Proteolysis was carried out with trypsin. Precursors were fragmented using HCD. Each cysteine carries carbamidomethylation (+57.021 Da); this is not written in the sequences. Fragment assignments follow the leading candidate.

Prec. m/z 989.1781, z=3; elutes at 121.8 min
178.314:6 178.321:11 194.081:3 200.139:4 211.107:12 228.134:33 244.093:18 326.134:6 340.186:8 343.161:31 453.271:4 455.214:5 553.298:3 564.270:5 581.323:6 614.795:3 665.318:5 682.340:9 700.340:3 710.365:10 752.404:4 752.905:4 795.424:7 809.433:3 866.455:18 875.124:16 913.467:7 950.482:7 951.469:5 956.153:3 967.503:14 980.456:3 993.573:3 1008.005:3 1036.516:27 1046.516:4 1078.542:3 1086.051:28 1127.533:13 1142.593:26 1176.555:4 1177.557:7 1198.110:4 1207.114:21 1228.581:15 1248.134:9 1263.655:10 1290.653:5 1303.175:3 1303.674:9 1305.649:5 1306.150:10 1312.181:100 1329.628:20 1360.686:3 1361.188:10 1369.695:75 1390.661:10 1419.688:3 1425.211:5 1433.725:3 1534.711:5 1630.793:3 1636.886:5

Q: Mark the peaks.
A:
y4: 581.323
y5: 710.365
y6: 809.433
y7: 866.455
y8: 967.503
y9: 1127.533
y9^2+: 564.270
y10: 1228.581
y10^2+: 614.795
y11: 1329.628
y11^2+: 665.318
y14: 1630.793
y16^2+: 951.469
y17^2+: 1008.005
y18^2+: 1036.516
y19^2+: 1086.051
y20^2+: 1142.593
y21^2+: 1207.114
y22^2+: 1263.655
y23^2+: 1312.181
y23^3+: 875.124
y24^2+: 1369.695
y24^3+: 913.467
y25^2+: 1433.725
y25^3+: 956.153
b2: 228.134
b3: 343.161
b5: 553.298
b6: 682.340
b7: 795.424
b15: 1636.886
y8-NH3: 950.482
y21-H2O^2+: 1198.110
y23-H2O^2+: 1303.175
y23-NH3^2+: 1303.674
y24-H2O^2+: 1360.686
y24-NH3^2+: 1361.188
y25-NH3^2+: 1425.211
b2-NH3: 211.107
b3-NH3: 326.134
a2: 200.139
int. QD: 244.093
int. PLE: 340.186
int. PLEI: 453.271
int. DPLE: 455.214

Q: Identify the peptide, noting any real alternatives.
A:
* VQDPLEIVGLRDTTVTTCTGVEMFRK (prob. 0.99)